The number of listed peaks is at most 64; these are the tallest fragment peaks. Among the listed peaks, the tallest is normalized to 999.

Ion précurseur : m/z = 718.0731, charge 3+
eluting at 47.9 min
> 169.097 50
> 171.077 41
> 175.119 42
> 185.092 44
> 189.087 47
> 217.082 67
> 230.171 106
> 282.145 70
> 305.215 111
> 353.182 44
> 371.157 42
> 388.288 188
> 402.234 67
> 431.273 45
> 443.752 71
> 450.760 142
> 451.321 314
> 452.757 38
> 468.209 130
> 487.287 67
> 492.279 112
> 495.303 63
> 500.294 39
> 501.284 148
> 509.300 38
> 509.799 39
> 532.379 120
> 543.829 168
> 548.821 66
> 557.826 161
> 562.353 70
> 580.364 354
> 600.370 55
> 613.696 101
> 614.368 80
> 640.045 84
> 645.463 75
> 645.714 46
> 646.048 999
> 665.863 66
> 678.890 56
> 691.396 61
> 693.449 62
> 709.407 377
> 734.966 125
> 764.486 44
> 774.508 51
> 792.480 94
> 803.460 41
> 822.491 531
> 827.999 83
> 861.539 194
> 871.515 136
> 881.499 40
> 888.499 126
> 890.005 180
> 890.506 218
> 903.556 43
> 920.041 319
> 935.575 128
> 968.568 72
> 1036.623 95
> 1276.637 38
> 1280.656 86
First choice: TDPPSADK[+304.2071]TLLEEK[+304.2071] (secure, 99%)
PTMs: a TMTpro tag on K8 and a TMTpro tag on K14 | Protein's organism: Mus musculus | Observed mass: 2151.197 Da
Ion assignments:
y1: 451.321
y2: 580.364
y3: 709.407
y4: 822.491
y5: 935.575
y6: 1036.623
y7^2: 734.966
y8^2: 792.480
y9^2: 827.999
y10^2: 871.515
y11^2: 920.041
y11^3: 613.696
y12^2: 968.568
y12^3: 646.048
b2: 217.082
b10^2: 665.863
y2-H2O: 562.353
y3-H2O: 691.396
a2: 189.087
internal-PPS: 282.145
internal-PPSA: 353.182
internal-PSAD: 371.157
internal-PPSAD: 468.209
internal-PSADK[+304.2071]: 803.460
intact tag: 305.215

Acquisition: The sample analysed here came from Mus musculus. Sample conditions: material: heart. Peptides were generated by digestion with trypsin. Acquisition details: instrument Orbitrap Fusion Lumos, fragmentation HCD.